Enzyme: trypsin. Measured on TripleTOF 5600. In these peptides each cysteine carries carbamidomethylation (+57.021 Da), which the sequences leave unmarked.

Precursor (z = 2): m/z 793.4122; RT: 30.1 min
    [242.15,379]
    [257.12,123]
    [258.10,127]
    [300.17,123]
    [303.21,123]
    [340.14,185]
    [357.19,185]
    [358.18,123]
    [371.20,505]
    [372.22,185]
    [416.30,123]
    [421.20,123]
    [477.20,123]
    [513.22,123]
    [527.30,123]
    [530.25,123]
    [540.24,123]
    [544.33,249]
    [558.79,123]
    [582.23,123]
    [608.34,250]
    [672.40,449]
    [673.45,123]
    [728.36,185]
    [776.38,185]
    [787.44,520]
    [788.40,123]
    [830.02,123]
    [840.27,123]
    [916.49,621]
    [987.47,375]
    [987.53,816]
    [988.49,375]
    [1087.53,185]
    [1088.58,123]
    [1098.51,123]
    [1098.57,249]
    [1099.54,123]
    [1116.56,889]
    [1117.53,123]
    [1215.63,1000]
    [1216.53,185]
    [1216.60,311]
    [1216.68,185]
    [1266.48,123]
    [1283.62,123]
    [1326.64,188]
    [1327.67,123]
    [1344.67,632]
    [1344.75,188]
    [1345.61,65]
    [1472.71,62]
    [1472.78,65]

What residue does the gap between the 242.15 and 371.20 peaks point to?
Peak-to-peak difference 129.05; matches glutamate (E), residue mass 129.04.

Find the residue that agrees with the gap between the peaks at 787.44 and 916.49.
A residue mass of 129.04, that of glutamate (E), matches the observed gap of 129.05.

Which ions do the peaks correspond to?
416.30 is y3, 787.44 is y6, 916.49 is y7, 987.53 is y8, 1116.56 is y9, 558.79 is y9++, 1215.63 is y10, 1344.67 is y11, 1472.71 is y12, 242.15 is b2, 371.20 is b3, 1283.62 is b11, 1098.57 is y9-H2O, 1099.54 is y9-NH3, 1327.67 is y11-NH3, 728.36 is y12-NH3++

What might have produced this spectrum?
LQEVEAEDQQLRK
Match probability: 0.99
Other possibilities: none close

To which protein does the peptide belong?
Sorting nexin-1 (snx1a, A0A8C7SDI8), residues 559 to 571 (shared; other genes: 1).

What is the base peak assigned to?
The peak at m/z 1215.63 comes from y10, that is, the last 10 residues (VEAEDQQLRK), charge 1+.

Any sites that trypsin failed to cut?
Missed cleavages: 1; C-terminal to R12.